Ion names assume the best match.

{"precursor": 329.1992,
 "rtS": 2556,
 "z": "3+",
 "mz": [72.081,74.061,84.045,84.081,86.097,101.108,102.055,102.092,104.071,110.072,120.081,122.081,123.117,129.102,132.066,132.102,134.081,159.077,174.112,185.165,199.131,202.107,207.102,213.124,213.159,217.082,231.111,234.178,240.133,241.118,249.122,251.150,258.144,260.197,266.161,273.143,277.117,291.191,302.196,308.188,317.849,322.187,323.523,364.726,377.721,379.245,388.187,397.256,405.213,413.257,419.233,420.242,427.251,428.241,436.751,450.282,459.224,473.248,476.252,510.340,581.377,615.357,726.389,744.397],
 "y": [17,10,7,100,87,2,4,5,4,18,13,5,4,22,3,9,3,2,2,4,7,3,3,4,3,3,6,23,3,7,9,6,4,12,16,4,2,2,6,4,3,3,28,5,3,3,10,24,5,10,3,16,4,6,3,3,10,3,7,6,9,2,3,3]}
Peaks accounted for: 132.10 [y1 +L] | 260.20 [y2 +K] | 397.26 [y3 +H] | 199.13 [y3++] | 510.34 [y4 +L] | 581.38 [y5 +A] | 291.19 [y5++] | 364.73 [y6++ +F] | 258.14 [b2 +KE] | 405.21 [b3 +F] | 476.25 [b4 +A] | 726.39 [b6 +LH] | 379.25 [y3-H2O] | 420.24 [y7-H2O++] | 240.13 [b2-H2O] | 241.12 [b2-NH3] | 388.19 [b3-NH3] | 459.22 [b4-NH3] | 419.23 [b7-NH3++] | 101.11 [a1] | 323.52 [precursor-NH3+++] | 249.12 [internal-EF-CO] | 251.15 [internal-LH] | 266.16 [internal-HK] | 277.12 [internal-EF] | 322.19 [internal-ALH] | 450.28 [internal-ALHK] | 84.05 [imm. E-H2O] | 84.08 [imm. K-NH3] | 86.10 [imm. L/I] | 102.06 [imm. E] | 110.07 [imm. H] | 120.08 [imm. F]
Proposed peptide: KEFALHKL
Match probability: 0.99
Formula: C47H76N12O11
Calculated mass: 984.5757 Da
Protein match: 26S proteasome non-ATPase regulatory subunit 1 (PSMD1, Q99460)
Observed mass: 984.576 Da

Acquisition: Source species: Homo sapiens. Recorded for this sample: strain: HMy2.C1R transfected with HLA-B*40:02; material: B lymphoblastoid cells; extract: HLA class I-bound peptides (W6/32 immunoaffinity, acid elution). Was there a digestion step? No, the peptides were measured without protease treatment. The spectra come from Q Exactive, and fragmentation was by HCD.